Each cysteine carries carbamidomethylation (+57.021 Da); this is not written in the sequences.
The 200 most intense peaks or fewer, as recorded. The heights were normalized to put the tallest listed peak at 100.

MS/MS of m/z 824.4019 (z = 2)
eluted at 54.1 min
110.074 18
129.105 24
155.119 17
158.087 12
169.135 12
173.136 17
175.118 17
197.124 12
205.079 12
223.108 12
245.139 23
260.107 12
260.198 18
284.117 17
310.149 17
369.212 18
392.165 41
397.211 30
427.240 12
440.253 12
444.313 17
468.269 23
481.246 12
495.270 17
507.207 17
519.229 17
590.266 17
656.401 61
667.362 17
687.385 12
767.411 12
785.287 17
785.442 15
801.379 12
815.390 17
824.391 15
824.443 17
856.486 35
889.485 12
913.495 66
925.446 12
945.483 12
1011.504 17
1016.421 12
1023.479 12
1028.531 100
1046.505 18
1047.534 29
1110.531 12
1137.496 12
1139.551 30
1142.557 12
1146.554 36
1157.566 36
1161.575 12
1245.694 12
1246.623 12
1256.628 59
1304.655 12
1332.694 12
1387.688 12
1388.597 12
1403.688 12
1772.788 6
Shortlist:
* LMM[Oxidation]VEDGAEPDALIK | leaning, 65%
* LM[Oxidation]MVEDGAEPDALIK | doubtful, 35%
Positional isomers that this scan does not fully resolve.
Neutral mass: 1646.789 Da
Fragment matches (top candidate):
| m/z | ion |
|---|---|
| 260.198 | y2 |
| 392.165 | b3 |
| 397.211 | int. PDAL |
| 427.240 | b4-CH4SO |
| 444.313 | y4 |
| 656.401 | y6 |
| 785.442 | y7 |
| 815.390 | precursor-H2O^2+ |
| 856.486 | y8 |
| 913.495 | y9 |
| 1011.504 | y10-NH3 |
| 1028.531 | y10 |
| 1139.551 | y11-H2O |
| 1157.566 | y11 |
| 1256.628 | y12 |
| 1388.597 | b13 |
| 1403.688 | y13 |

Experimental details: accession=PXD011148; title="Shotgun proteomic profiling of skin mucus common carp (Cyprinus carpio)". Taxon: Cyprinus carpio. Mucus solubilized in urea/thiourea/CHAPS lysis buffer, sonicated; 1D SDS-PAGE, silver staining, in-gel trypsin digestion; nano-LC on a 25 cm PepMap C18 column, TripleTOF 5600+ with IDA library runs and SWATH quantification. Recorded for this sample: material: skin mucus; treatment: Ichthyophthirius multifiliis exposure by cohabitation; time: 1 day post-exposure; group: exposed 1 day. Peptides were generated by digestion with trypsin. Data were collected on TripleTOF 5600.